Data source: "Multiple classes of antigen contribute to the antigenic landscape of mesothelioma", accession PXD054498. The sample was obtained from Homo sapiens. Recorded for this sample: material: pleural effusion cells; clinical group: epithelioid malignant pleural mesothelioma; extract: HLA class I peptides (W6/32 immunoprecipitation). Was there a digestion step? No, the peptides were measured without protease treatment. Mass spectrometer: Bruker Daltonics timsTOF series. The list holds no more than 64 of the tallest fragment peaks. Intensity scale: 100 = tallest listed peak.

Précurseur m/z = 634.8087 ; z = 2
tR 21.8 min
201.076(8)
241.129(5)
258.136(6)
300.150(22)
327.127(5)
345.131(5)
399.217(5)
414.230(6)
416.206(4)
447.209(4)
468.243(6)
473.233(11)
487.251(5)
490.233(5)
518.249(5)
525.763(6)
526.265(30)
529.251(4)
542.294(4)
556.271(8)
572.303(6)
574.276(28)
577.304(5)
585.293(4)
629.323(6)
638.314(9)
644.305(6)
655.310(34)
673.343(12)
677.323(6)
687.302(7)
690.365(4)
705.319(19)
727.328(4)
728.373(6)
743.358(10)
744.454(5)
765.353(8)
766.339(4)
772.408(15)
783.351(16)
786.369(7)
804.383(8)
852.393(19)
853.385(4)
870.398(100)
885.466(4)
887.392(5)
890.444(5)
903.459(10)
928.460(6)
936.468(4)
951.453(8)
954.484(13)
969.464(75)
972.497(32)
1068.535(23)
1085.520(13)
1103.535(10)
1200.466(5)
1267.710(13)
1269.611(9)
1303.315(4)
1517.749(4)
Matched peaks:
300.150  b3
399.217  b4
414.230  internal-VVSQ
468.243  b5-H2O
473.233  internal-SQEK
487.251  internal-QEKT
490.233  internal-EKTM
525.763  y9-H2O++
526.265  y4
655.310  y5
743.358  b7
765.353  y6-H2O
766.339  y6-NH3
852.393  y7-H2O
853.385  y7-NH3
870.398  y7
951.453  y8-H2O
954.484  b9-H2O
969.464  y8
972.497  b9
1068.535  y9
1085.520  b10-H2O
1103.535  b10
Proposed peptide: AEVVSQEKTMF
Confidence: 0.99
Theoretical neutral mass: 1267.6118 Da
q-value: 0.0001
Taxon: Homo sapiens
Neutral mass: 1267.603 Da